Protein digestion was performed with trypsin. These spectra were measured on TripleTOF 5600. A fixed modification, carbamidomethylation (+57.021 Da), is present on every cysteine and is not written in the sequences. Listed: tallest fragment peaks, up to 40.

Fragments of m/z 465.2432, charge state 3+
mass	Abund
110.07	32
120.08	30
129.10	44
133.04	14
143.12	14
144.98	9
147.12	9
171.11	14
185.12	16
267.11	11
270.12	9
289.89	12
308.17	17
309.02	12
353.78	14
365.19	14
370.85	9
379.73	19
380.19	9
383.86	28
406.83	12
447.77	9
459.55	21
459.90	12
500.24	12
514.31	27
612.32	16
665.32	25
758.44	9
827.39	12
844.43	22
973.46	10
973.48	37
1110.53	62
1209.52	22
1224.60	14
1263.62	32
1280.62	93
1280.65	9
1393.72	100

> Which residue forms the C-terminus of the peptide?
K, that is, lysine.

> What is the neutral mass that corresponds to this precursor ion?
Mass (neutral) 1392.708 Da, computed as (m/z − 1.00728) × 3.

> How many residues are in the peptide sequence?
Length: 12 residues.

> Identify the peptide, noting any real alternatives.
- LGIHEDSQNRPK (0.99)

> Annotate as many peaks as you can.
ion	m/z
y4	514.31
y7	844.43
y8	973.48
y9	1110.53
y10^2+	612.32
y11	1280.62
b6	665.32
y1-H2O	129.10
y7-NH3	827.39
y11-NH3	1263.62
p	1393.72
HE internal	267.11
GIH internal	308.17
Imm-H	110.07

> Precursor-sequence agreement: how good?
Referenced to the computed m/z of 465.2443, the error is -2.3 ppm.

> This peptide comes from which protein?
Heat shock cognate protein 80 (E5676_scaffold16G004120, A0A5A7U4Y0), residues 418 to 429; the same sequence is also encoded elsewhere (other genes: 1).

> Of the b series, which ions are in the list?
b6.